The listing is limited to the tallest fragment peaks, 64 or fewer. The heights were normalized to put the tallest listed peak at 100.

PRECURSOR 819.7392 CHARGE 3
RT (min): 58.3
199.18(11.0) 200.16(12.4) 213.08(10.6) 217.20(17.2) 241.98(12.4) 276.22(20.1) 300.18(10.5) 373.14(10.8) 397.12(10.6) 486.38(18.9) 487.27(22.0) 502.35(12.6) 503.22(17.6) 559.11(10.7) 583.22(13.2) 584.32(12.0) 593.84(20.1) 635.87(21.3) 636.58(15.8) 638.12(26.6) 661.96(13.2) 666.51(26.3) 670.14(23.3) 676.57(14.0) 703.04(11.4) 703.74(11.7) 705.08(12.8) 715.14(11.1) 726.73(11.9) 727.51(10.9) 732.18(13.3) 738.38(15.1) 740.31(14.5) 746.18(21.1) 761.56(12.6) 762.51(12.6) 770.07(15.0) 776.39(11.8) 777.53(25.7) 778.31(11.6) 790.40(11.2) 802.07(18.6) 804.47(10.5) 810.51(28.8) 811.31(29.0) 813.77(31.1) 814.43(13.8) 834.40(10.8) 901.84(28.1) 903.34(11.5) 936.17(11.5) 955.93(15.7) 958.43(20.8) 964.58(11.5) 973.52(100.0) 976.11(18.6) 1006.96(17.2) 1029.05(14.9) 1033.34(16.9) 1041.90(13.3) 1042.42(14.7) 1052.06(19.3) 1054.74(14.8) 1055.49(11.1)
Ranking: {"RFTC(+57.02)EQALQHPWIAGDTALDK": 0.80}
Identified fragments:
ion	m/z
a2	276.22
y11²⁺	593.84
b10²⁺	636.58
y8	790.40
parent-H2O³⁺	813.77
b13²⁺	834.40
y9	903.34
b16²⁺	955.93
b18²⁺	1041.90

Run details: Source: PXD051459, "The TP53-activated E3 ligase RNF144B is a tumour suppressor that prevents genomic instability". Organism(s): Mus musculus. Cleaved with trypsin. Recorded with HCD fragmentation (instrument: Orbitrap Eclipse). Low-resolution MS/MS; allow 0.5 m/z on fragment masses.